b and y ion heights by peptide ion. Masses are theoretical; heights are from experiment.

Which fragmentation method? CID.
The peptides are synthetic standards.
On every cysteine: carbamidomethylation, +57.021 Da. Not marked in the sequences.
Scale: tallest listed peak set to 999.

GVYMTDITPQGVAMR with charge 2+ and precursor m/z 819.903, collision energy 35
<pre>
306.159|28 (y2)
320.160|29 (b3)
377.197|190 (y3)
430.226|7 (y8(2+))
451.201|18 (b4)
476.265|28 (y4)
533.286|85 (y5)
544.282|9 (y10(2+))
552.249|70 (b5)
594.806|7 (y11(2+))
660.326|39 (y12(2+))
661.345|44 (y6)
667.276|66 (b6)
741.858|173 (y13(2+))
758.398|999 (y7)
780.360|552 (b7)
791.392|265 (y14(2+))
859.445|801 (y8)
881.407|510 (b8)
972.530|185 (y9)
978.460|16 (b9)
1087.556|187 (y10)
1106.519|54 (b10)
1188.604|158 (y11)
1262.609|264 (b12)
1319.645|28 (y12)
1333.646|57 (b13)
1464.686|45 (b14)
1482.708|4 (y13)
1581.776|1 (y14)
</pre>

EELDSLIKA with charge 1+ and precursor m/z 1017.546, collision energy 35
<pre>
331.234|59 (y3)
372.177|134 (b3)
444.318|96 (y4)
487.203|169 (b4)
531.350|382 (y5)
574.235|118 (b5)
646.377|75 (y6)
687.320|999 (b6)
759.461|330 (y7)
800.404|816 (b7)
888.504|109 (y8)
928.499|350 (b8)
</pre>

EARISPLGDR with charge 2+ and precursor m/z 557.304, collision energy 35
<pre>
175.119|113 (y1)
201.087|6 (b2)
279.156|11 (y5(2+))
290.146|5 (y2)
327.682|5 (b6(2+))
347.167|21 (y3)
357.188|60 (b3)
379.214|1 (y7(2+))
384.224|7 (b7(2+))
412.735|2 (b8(2+))
457.264|27 (y8(2+))
460.251|14 (y4)
470.248|32 (b9(2+))
470.272|32 (b4)
492.783|999 (y9(2+))
644.336|163 (y6)
654.357|3 (b6)
757.420|132 (y7)
767.441|64 (b7)
824.462|30 (b8)
913.521|3 (y8)
939.489|313 (b9)
984.559|1 (y9)
</pre>

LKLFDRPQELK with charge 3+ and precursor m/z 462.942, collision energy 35
<pre>
130.602|1 (y2(2+))
147.113|12 (y1)
195.123|1 (y3(2+))
242.186|139 (b2)
259.153|1 (y4(2+))
260.197|137 (y2)
309.186|1 (b5(2+))
355.270|30 (b3)
385.730|64 (y6(2+))
387.237|6 (b6(2+))
389.239|2 (y3)
443.243|64 (y7(2+))
502.339|6 (b4)
516.777|152 (y8(2+))
517.298|76 (y4)
564.314|381 (b9(2+))
573.319|999 (y9(2+))
614.351|9 (y5)
617.366|15 (b5)
620.856|52 (b10(2+))
637.367|96 (y10(2+))
770.452|4 (y6)
773.467|12 (b6)
870.520|1 (b7)
885.479|2 (y7)
1127.621|1 (b9)
</pre>

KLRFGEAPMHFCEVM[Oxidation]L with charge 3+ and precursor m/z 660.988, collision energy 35
<pre>
242.186|13 (b2)
273.182|2 (b4(2+))
279.137|132 (y2)
366.214|9 (b6(2+))
378.206|19 (y3)
398.287|5 (b3)
401.732|13 (b7(2+))
450.259|4 (b8(2+))
476.207|8 (y7(2+))
507.248|15 (y4)
515.779|24 (b9(2+))
541.727|11 (y8(2+))
545.356|20 (b4)
584.308|79 (b10(2+))
590.253|20 (y9(2+))
602.377|23 (b5)
657.842|1 (b11(2+))
667.279|3 (y5)
690.293|1 (y11(2+))
718.804|11 (y12(2+))
731.420|13 (b6)
737.858|27 (b12(2+))
792.338|5 (y13(2+))
802.379|155 (b13(2+))
802.457|155 (b7)
814.347|20 (y6)
851.913|999 (b14(2+))
870.389|18 (y14(2+))
899.510|7 (b8)
925.431|518 (b15(2+))
926.931|262 (y15(2+))
951.406|11 (y7)
1030.550|4 (b9)
1082.447|2 (y8)
1167.609|1 (b10)
1179.500|3 (y9)
1250.537|1 (y10)
1314.678|1 (b11)
1436.601|1 (y12)
</pre>

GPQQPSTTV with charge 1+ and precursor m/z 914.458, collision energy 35
<pre>
283.140|30 (b3)
320.182|11 (y3)
407.214|5 (y4)
411.199|249 (b4)
504.266|999 (y5)
508.251|20 (b5)
595.283|54 (b6)
632.325|133 (y6)
696.331|243 (b7)
760.384|52 (y7)
797.379|234 (b8)
857.436|17 (y8)
</pre>

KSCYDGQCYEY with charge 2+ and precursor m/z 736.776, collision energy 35
<pre>
216.134|2 (b2)
311.124|54 (y2)
356.142|1 (b6(2+))
376.165|26 (b3)
420.171|3 (b7(2+))
474.187|57 (y3)
500.187|18 (b8(2+))
539.228|93 (b4)
581.718|139 (b9(2+))
634.218|179 (y4)
646.240|999 (b10(2+))
654.255|144 (b5)
711.277|96 (b6)
762.276|15 (y5)
819.298|70 (y6)
839.335|283 (b7)
934.325|60 (y7)
999.366|280 (b8)
1097.388|30 (y8)
1162.429|434 (b9)
1257.419|21 (y9)
1291.472|198 (b10)
1344.451|2 (y10)
</pre>

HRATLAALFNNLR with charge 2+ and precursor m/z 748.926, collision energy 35
<pre>
288.203|48 (y2)
294.167|215 (b2)
361.209|42 (b7(2+))
365.204|30 (b3)
388.724|21 (y6(2+))
402.246|52 (y3)
417.751|103 (b8(2+))
424.243|18 (y7(2+))
459.761|17 (y8(2+))
466.252|53 (b4)
491.285|57 (b9(2+))
516.289|63 (y4)
516.303|63 (y9(2+))
548.307|130 (b10(2+))
579.336|79 (b5)
602.346|71 (y11(2+))
605.328|200 (b11(2+))
650.373|160 (b6)
661.870|176 (b12(2+))
663.357|311 (y5)
680.396|335 (y12(2+))
721.410|365 (b7)
776.441|122 (y6)
834.494|243 (b8)
847.478|207 (y7)
918.516|321 (y8)
981.563|159 (b9)
1031.600|194 (y9)
1095.606|112 (b10)
1132.647|317 (y10)
1203.684|999 (y11)
1209.649|125 (b11)
1322.733|161 (b12)
</pre>

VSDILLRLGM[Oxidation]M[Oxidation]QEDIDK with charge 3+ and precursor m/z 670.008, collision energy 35
<pre>
262.140|33 (y2)
302.135|97 (b3)
310.150|4 (y5(2+))
374.180|12 (y6(2+))
375.224|35 (y3)
399.248|27 (b7(2+))
415.219|88 (b4)
447.697|22 (y7(2+))
455.790|9 (b8(2+))
484.300|20 (b9(2+))
490.251|54 (y4)
521.215|67 (y8(2+))
528.303|129 (b5)
549.726|74 (y9(2+))
557.818|41 (b10(2+))
606.268|235 (y10(2+))
619.293|39 (y5)
631.336|49 (b11(2+))
641.387|214 (b6)
684.318|338 (y11(2+))
695.365|28 (b12(2+))
740.860|772 (y12(2+))
747.352|53 (y6)
759.886|59 (b13(2+))
797.402|999 (y13(2+))
797.488|999 (b7)
817.400|96 (b14(2+))
853.944|294 (y14(2+))
873.942|58 (b15(2+))
894.387|37 (y7)
910.572|62 (b8)
911.458|940 (y15(2+))
931.455|113 (b16(2+))
954.974|390 (y16(2+))
967.594|27 (b9)
1041.423|18 (y8)
1098.444|23 (y9)
1114.629|7 (b10)
1211.528|15 (y10)
</pre>